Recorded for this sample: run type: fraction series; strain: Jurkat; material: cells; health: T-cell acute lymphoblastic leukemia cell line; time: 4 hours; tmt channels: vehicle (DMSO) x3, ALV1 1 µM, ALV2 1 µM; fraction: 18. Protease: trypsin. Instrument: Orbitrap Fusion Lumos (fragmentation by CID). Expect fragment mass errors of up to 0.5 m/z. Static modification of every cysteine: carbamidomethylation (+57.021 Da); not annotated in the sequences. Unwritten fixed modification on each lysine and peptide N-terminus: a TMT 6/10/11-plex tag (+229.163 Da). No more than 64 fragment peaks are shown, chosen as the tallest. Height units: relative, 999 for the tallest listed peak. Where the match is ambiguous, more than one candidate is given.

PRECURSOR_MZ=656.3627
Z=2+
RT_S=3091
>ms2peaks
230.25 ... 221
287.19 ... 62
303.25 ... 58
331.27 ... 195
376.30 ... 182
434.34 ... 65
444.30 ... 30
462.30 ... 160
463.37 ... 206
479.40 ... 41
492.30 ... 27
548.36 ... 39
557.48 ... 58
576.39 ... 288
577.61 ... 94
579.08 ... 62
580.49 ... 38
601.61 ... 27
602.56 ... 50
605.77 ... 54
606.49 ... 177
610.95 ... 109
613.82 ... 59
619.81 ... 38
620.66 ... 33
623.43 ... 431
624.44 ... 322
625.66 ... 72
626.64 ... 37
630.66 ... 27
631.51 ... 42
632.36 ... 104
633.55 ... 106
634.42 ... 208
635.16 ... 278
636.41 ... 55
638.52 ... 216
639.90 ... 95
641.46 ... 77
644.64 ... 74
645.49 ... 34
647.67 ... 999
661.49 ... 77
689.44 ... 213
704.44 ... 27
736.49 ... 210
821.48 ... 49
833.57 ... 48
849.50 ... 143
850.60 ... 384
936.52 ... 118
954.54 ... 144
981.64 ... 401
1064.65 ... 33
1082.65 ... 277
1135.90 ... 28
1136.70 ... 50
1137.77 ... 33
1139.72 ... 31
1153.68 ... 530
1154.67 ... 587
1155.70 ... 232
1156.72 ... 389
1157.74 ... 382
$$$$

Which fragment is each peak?
376.30 y1, 463.37 y2, 623.43 y3, 736.49 y4, 850.60 y5, 981.64 y6, 331.27 b1, 462.30 b2, 576.39 b3, 689.44 b4, 849.50 b5, 936.52 b6, 833.57 y5-NH3, 444.30 b2-H2O, 303.25 a1, 434.34 a2, 548.36 a3, 661.49 a4, 821.48 a5, 647.67 parent-H2O^2+

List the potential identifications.
TMNLCSK
Probability: 0.99

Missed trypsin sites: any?
Zero missed sites.

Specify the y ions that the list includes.
y1, y2, y3, y4, y5 and y6.

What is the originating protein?
AN1-type zinc finger protein 3 (ZFAND3, Q9H8U3), residues 28 to 34.

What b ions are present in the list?
b1, b2, b3, b4, b5 and b6.